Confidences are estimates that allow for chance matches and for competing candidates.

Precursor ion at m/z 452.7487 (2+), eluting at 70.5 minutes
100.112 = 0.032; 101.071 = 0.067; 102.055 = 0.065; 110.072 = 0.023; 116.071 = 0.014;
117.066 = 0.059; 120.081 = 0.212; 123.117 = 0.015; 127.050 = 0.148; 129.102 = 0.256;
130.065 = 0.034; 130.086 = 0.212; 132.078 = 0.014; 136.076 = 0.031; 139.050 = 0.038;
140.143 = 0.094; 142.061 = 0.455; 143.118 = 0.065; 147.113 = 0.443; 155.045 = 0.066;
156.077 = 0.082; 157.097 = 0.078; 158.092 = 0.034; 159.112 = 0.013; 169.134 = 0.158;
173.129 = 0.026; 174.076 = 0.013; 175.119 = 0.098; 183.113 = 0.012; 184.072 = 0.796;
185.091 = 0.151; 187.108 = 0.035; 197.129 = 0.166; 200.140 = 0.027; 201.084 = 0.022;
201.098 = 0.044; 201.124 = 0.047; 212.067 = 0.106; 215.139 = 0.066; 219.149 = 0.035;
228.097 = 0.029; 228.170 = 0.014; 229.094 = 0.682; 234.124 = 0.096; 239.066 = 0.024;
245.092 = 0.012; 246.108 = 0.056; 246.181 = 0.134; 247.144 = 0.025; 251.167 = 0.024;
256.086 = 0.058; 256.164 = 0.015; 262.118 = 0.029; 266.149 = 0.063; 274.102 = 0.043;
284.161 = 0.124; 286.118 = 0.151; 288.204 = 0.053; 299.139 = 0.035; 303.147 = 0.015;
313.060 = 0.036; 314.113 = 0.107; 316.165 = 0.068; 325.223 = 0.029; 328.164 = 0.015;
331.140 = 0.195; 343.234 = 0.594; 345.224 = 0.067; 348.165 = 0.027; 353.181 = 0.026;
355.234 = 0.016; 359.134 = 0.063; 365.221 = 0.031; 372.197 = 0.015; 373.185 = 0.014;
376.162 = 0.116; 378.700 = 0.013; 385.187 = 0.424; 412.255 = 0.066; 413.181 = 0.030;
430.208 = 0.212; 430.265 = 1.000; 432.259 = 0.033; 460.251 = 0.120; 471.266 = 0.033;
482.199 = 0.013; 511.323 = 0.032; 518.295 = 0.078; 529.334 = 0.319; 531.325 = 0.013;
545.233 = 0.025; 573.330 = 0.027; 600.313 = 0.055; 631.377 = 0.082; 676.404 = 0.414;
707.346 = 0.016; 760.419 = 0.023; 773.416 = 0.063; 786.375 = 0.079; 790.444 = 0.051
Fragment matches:
mz,ion
120.081,F immonium
129.102,y1-18
130.086,y1-17
147.113,y1
157.097,SP-28 internal
159.112,VS-28 internal
169.134,PV-28 internal
185.091,SP internal
187.108,VS internal
197.129,PV internal
201.098,a2
212.067,b2-17
219.149,FV-28 internal
228.170,y2-18
229.094,b2
234.124,NF-28 internal
246.181,y2
247.144,FV internal
256.164,y5-18^2+
262.118,NF internal
266.149,VSP-18 internal
284.161,VSP internal
325.223,y3-18
343.234,y3
348.165,a3
359.134,b3-17
376.162,b3
412.255,y4-18
430.265,y4
511.323,y5-18
529.334,y5
545.233,b5-17
676.404,y6
773.416,y7-17
790.444,y7
Candidate peptides:
1. [Carbamidomethyl]-GNFVSPVK (highly likely)
Chemical formula: C41H65N11O12 | Mass error: +1.6 ppm | Matched intensity: 55% | Cleavages seen: 7 of 7 | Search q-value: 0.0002 | Taxon: Homo sapiens | Measured neutral mass: 903.483 Da

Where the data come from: The material is from Homo sapiens. Sample conditions: material: skin stratum corneum (tape strip); clinical group: normal skin. Digestion of the proteins employed trypsin. Note that the data were acquired on Q Exactive with HCD fragmentation.